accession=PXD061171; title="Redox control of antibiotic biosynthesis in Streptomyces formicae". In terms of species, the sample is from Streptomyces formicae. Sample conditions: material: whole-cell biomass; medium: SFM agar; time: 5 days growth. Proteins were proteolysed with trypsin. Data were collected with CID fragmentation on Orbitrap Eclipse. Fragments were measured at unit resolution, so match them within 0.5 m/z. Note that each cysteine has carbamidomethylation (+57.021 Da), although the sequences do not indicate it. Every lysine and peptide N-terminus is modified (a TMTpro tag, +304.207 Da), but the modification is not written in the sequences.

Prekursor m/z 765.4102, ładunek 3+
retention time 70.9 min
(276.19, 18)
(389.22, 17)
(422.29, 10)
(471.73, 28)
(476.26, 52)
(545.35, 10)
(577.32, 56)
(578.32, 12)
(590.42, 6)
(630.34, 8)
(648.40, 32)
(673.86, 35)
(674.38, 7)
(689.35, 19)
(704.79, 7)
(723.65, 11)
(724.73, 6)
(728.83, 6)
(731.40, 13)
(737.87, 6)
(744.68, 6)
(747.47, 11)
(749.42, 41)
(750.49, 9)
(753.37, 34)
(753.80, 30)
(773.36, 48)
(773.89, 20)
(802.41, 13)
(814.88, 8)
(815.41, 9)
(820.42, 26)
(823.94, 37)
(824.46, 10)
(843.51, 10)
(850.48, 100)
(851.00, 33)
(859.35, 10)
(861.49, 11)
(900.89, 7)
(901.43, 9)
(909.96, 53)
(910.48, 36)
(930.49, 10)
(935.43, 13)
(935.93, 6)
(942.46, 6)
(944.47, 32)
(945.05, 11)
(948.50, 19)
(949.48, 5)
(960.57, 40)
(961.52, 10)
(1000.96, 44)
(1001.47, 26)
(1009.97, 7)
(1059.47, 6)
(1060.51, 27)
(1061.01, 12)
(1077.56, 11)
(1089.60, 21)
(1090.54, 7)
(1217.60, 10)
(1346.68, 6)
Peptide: LGDVATVEQEQATATSITR
Confidence: 99%
Molecular formula: C90[13C]7H165N25[15N]2O36
Calculated mass: 2293.2086 Da
Matched intensity: 71%
Source protein: RND multidrug efflux transporter, Acriflavin resistance protein (KY5_2148c, A0A291Q6M6)
Protein's organism: Streptomyces formicae
Ions assigned:
y(2) +TR: 276.19
y(3) +I: 389.22
y(4) +S: 476.26
y(5) +T: 577.32
y(6) +A: 648.40
y(7) +T: 749.42
y(8) +A: 820.42
y(9) +Q: 948.50
y(10) +E: 1077.56
b(3) +LGD: 590.42
b(4) +V: 689.35
b(6) +AT: 861.49
b(7) +V: 960.57
b(8) +E: 1089.60
b(8)^2+: 545.35
b(9) +Q: 1217.60
b(10) +E: 1346.68
b(10)^2+: 673.86
b(11)^2+ +Q: 737.87
b(12)^2+ +A: 773.36
b(13)^2+ +T: 823.94
b(14)^2+ +A: 859.35
b(15)^2+ +T: 909.96
b(17)^2+ +SI: 1009.97
b(18)^2+ +T: 1061.01
y(6)-H2O: 630.34
y(7)-H2O: 731.40
y(8)-H2O: 802.41
y(10)-H2O: 1059.47
b(6)-H2O: 843.51
b(7)-H2O: 942.46
b(11)-H2O^2+: 728.83
b(13)-H2O^2+: 814.88
b(14)-H2O^2+: 850.48
b(15)-H2O^2+: 900.89
b(16)-H2O^2+: 944.47
b(17)-H2O^2+: 1000.96
y(5) isotope: 578.32
y(7) isotope: 750.49
y(9) isotope: 949.48
b(7) isotope: 961.52
b(8) isotope: 1090.54